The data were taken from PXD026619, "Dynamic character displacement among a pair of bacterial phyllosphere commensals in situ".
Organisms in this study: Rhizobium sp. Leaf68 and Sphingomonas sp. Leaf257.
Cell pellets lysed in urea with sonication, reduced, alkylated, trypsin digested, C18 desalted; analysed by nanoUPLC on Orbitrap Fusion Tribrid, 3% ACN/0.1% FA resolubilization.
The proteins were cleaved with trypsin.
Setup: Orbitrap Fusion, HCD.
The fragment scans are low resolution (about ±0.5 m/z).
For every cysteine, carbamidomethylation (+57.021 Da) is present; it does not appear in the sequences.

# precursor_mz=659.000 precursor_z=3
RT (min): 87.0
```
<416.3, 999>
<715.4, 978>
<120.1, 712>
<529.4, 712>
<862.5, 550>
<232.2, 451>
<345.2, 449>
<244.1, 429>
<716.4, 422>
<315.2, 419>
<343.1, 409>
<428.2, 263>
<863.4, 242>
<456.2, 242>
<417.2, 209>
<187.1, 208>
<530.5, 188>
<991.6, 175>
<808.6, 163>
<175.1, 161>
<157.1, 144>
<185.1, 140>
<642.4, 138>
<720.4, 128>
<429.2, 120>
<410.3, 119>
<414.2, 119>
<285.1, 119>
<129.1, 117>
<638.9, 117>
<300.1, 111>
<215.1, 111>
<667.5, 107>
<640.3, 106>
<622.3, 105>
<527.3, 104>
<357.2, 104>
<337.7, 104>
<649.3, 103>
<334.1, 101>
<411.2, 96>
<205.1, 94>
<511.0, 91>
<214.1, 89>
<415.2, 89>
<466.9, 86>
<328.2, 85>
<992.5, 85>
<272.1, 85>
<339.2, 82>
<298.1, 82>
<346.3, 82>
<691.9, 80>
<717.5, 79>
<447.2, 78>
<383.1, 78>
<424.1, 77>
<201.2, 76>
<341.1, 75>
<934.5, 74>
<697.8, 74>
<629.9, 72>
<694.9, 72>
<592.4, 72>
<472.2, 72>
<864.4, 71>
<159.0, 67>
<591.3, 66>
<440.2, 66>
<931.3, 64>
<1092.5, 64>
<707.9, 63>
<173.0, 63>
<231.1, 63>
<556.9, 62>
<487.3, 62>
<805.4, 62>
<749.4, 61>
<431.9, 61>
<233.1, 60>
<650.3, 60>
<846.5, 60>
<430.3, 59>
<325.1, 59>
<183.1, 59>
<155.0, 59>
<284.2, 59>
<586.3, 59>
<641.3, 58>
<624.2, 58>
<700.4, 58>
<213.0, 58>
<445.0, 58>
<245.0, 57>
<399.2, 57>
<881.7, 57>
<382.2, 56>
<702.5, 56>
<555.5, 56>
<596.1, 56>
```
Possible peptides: {"AGDVIADGPSTEFGELALGR": "99%"}
Intensity explained: 62%
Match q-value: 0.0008
Protein match: DNA-directed RNA polymerase subunit beta (rpoB, A0ABU5LLR7)
Explained peaks: y4 = 416.3, y7 = 715.4, imm. F = 120.1, y5 = 529.4, y8 = 862.5, y2 = 232.2, y3 = 345.2, b3 = 244.1, y7 isotope = 716.4, a4 = 315.2, b4 = 343.1, a5 = 428.2, y8 isotope = 863.4, b5 = 456.2, y4 isotope = 417.2, y5 isotope = 530.5, y9 = 991.6, y1 = 175.1, y1-H2O = 157.1, b7 = 642.4, b2 = 129.1, y12++ = 638.9, y2-NH3 = 215.1, y13++ = 667.5, b6 = 527.3, y3-NH3 = 328.2, y9 isotope = 992.5, y10 = 1092.5, b4-H2O = 325.1